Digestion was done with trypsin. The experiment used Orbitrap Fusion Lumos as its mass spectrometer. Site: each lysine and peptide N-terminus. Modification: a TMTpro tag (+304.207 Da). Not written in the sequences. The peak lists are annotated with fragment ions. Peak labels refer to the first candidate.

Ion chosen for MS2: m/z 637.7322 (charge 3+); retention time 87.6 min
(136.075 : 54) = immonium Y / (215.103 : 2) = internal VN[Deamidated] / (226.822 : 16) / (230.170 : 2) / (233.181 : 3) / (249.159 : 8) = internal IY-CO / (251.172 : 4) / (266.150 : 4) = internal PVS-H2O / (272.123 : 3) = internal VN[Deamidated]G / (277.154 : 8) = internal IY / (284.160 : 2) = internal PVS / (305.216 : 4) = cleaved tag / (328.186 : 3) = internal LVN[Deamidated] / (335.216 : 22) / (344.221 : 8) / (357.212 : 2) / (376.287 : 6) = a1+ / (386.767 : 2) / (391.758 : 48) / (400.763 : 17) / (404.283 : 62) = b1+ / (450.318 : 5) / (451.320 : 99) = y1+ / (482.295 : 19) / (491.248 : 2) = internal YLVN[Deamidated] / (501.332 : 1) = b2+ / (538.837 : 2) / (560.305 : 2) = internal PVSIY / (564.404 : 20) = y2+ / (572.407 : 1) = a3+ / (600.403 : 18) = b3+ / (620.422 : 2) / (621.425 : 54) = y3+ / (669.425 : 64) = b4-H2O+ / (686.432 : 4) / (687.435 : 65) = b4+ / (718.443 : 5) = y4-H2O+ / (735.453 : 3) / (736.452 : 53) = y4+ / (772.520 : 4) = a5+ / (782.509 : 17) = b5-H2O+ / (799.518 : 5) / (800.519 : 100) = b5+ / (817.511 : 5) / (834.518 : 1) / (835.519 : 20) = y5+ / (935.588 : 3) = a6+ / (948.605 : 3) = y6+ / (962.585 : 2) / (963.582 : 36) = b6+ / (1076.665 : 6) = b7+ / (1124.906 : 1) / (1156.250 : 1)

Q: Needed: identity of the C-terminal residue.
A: Lysine (K)

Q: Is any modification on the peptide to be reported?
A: Yes - deamidation on N9.

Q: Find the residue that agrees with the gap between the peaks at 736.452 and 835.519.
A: Here the gap is 99.067, a match for valine (V) with its residue mass of 99.068.

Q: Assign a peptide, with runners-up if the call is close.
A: VPVSIYLVN[Deamidated]GIK
P(correct): 99%
Next best: none close

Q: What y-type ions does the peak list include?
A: y1, y2, y3, y4, y5 and y6.

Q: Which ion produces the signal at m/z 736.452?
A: At m/z 736.452: y4+, corresponding to the last 4 residues (NGIK), charge 1+.

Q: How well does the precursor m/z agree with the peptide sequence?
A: The calculated m/z is 637.7319, so the error is +0.5 ppm.

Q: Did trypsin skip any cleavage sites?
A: No missed cleavages.